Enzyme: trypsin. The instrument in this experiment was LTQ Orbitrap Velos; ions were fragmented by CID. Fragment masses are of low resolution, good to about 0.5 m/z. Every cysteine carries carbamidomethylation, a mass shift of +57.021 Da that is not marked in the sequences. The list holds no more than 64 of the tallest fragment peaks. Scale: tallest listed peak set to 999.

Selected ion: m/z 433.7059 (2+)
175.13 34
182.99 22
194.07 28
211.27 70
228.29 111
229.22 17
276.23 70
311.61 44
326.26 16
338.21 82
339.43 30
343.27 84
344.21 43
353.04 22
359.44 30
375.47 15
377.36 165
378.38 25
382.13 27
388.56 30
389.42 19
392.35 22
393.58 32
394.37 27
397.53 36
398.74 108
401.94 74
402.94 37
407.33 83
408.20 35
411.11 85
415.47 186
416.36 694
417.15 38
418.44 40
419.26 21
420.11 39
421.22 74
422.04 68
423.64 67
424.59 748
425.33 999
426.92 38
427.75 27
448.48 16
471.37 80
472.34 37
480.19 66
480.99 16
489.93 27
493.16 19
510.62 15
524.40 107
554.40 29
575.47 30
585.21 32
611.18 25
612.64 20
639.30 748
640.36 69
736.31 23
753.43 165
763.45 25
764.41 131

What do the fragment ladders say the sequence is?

For the precursor at m/z 433.7059 in charge state 2+, the neutral mass is 865.397 Da.

The y ions, taken from the C-terminus, build up from water plus a proton (19.018):
y1 175.13: +156.11 = R
y2 276.23: +101.10 = T
y3 377.36: +101.13 = T
y4 524.40: +147.04 = possibly F, or M(+15.99)
y5 639.30: +114.90 = D
y6 753.43: +114.13 = N
End of the y ladder to MH+: 112.97 = L/I

In the b series, reading runs from the N-terminus and begins at a proton (1.007):
b2 228.29: +227.28 = tentatively A + R, or K/Q + V, or L/I + N, order unknown
b3 343.27: +114.98 = D

Result: LND<147.04>TTR, incomplete where a mass is shown. L stands for leucine or isoleucine, which have the same mass.

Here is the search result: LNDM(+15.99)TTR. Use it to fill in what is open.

Gap 147.04 -> M(+15.99) (147.035)
The whole peptide comes to 865.396 Da, against 865.397 measured.

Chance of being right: 0.99
Matched peaks: 175.13: y1 | 211.27: b2-NH3 | 228.29: b2 | 276.23: y2 | 326.26: b3-NH3 | 343.27: b3 | 377.36: y3 | 378.38: y3 M+1 | 424.59: parent-H2O++ | 524.40: y4 | 639.30: y5 | 640.36: y5 M+1 | 753.43: y6